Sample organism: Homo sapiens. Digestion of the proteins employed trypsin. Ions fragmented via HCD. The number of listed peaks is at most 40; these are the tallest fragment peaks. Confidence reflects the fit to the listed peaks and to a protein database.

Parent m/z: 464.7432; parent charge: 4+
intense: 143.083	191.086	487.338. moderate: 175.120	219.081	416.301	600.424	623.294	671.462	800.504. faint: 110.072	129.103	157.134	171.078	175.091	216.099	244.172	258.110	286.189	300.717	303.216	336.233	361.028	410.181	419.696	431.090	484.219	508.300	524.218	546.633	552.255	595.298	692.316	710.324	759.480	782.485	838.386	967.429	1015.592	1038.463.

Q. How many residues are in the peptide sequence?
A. 18 residues long.

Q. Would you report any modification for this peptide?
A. No, none.

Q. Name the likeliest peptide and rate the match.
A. SMAGSGHNVSQEALAIKR [confident]

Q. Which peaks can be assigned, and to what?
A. 175.12 y1, 303.22 y2, 416.30 y3, 487.34 y4, 244.17 y4++, 600.42 y5, 300.72 y5++, 671.46 y6, 336.23 y6++, 800.50 y7, 1015.59 y9, 508.30 y9++, 546.63 y16+++, 219.08 b2, 286.19 y2-NH3, 191.09 a2, 216.10 SQ internal, 258.11 QE internal, 110.07 immonium H

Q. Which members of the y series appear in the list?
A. y1, y2, y3, y4, y5, y6, y7, y9 and y16.